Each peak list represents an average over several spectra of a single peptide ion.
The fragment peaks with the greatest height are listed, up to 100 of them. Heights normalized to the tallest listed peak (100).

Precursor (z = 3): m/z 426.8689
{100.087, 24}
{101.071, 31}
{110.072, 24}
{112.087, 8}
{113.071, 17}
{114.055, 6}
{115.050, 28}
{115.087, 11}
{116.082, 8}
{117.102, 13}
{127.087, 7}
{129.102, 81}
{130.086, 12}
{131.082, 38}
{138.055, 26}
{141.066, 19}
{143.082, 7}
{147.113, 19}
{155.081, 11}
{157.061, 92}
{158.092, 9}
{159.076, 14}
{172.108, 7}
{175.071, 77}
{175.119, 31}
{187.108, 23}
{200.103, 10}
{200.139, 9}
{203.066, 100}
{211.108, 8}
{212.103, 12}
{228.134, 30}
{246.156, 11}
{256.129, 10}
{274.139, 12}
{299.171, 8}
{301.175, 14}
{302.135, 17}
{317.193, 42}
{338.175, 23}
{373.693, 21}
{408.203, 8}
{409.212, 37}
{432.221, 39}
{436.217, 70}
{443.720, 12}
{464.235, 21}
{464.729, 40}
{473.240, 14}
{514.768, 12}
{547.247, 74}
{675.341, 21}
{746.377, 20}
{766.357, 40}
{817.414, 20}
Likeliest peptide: SDV[Dioxidation]QAAKDDAAR (very high)
Mods: dioxidation on V3 | Formula: C49H83N17O23 | Calculated mass: 1277.5848 Da | Intensity explained: 49% | Species: Escherichia coli
Annotation: 175.119: y1 | 246.156: y2 | 317.193: y3 | 432.221: y4 | 547.247: y5 | 675.341: y6 | 338.175: y6 2+ | 746.377: y7 | 373.693: y7 2+ | 817.414: y8 | 409.212: y8 2+ | 473.240: y9 2+ | 203.066: b2 | 158.092: y1-NH3 | 464.235: y9-H2O 2+ | 464.729: y9-NH3 2+ | 175.071: a2 | 115.087: int AA-CO | 143.082: int AA | 172.108: int QA-CO | 200.103: int QA | 200.139: int AK | 101.071: Imm-Q | 112.087: Imm-R-NH3

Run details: Origin (species): Escherichia coli. Fragmentation | HCD.